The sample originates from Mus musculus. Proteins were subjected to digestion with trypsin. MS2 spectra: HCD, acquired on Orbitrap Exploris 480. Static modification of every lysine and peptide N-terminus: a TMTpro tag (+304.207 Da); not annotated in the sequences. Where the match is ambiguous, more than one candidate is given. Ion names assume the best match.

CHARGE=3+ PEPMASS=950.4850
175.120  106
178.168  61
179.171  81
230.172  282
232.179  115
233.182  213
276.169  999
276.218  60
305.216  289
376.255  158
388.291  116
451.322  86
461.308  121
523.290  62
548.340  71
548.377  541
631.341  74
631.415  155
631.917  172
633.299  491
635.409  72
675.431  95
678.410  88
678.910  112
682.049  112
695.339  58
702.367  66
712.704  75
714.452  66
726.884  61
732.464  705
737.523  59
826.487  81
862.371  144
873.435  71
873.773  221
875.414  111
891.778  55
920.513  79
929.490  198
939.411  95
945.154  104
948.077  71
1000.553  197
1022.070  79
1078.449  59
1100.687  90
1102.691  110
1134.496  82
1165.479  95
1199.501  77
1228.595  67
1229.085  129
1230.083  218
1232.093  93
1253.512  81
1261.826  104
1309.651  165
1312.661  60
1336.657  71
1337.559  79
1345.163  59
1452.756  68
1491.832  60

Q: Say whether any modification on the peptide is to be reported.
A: Yes, it carries oxidation on M2.

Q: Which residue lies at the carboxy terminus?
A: Lysine, symbol K.

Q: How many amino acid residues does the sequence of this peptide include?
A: Peptide length = 19 residues.

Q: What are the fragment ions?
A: 451.322 (y1) | 548.377 (y2) | 635.409 (y3) | 732.464 (y4) | 1261.826 (y6) | 631.415 (y6++) | 826.487 (y10++) | 376.255 (b1) | 523.290 (b2) | 695.339 (b4) | 939.411 (b6) | 714.452 (y4-H2O) | 1228.595 (y18-H2O++) | 1229.085 (y18-NH3++) | 631.341 (b4-CH4SO) | 875.414 (b6-CH4SO) | 1134.496 (b9-CH4SO) | 305.216 (whole tag) | 631.917 (y6++ M+1)

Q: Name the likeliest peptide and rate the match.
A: AM(+15.99)GDEDSGDSDTSPKPSPK - 0.99

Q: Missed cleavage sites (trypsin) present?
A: It has none.

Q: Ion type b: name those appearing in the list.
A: b1, b2, b4 and b6.

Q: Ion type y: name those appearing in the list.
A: y1, y2, y3, y4, y6 and y10.

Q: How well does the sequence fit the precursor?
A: The m/z calculates to 950.4812, so the error is +4.0 ppm.